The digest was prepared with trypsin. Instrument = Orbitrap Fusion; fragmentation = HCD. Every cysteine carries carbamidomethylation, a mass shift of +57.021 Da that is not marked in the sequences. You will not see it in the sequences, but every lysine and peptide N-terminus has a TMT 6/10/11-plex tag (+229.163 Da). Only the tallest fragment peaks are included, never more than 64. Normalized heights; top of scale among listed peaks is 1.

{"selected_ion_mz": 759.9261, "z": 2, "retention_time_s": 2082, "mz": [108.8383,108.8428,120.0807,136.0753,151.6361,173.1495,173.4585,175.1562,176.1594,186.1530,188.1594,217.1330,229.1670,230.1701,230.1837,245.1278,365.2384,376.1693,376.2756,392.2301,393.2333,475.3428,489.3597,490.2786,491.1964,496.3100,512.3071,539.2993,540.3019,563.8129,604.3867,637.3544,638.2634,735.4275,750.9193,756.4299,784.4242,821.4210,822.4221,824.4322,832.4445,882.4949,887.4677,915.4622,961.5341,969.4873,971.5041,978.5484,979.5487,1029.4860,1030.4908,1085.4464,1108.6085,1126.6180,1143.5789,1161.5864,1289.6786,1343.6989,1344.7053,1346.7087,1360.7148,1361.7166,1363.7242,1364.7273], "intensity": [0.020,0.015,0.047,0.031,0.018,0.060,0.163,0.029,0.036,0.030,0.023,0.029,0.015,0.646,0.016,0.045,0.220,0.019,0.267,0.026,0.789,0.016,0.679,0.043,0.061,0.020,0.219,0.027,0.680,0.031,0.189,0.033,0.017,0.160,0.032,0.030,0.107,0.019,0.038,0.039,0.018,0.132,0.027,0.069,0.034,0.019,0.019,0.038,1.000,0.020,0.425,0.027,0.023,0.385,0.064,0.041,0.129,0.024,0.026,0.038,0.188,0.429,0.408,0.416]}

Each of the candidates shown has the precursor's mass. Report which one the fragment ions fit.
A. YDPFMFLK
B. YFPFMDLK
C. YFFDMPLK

B, i.e. YFPFMDLK. Compare the matched b and y ions: 7 for A, 16 for B and 10 for C.

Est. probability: 99%
Fragment annotation: 979.5487 y6, 393.2333 b1, 540.3019 b2, 489.3597 y2, 230.1701 intact tag, 1030.4908 b6, 1126.6180 y7, 376.2756 y1, 365.2384 a1, 512.3071 a2, 604.3867 y3, 735.4275 y4, 882.4949 y5, 784.4242 b4, 915.4622 b5, 1143.5789 b7, 491.1964 PFMD internal, 120.0807 immonium F, 245.1278 FP internal, 490.2786 y6 2+, 961.5341 y6-H2O, 637.3544 b3, 750.9193 p-H2O 2+, 136.0753 immonium Y, 563.8129 y7 2+, 756.4299 a4, 217.1330 FP-CO internal, 887.4677 a5, 1108.6085 y7-H2O, 376.1693 PFM internal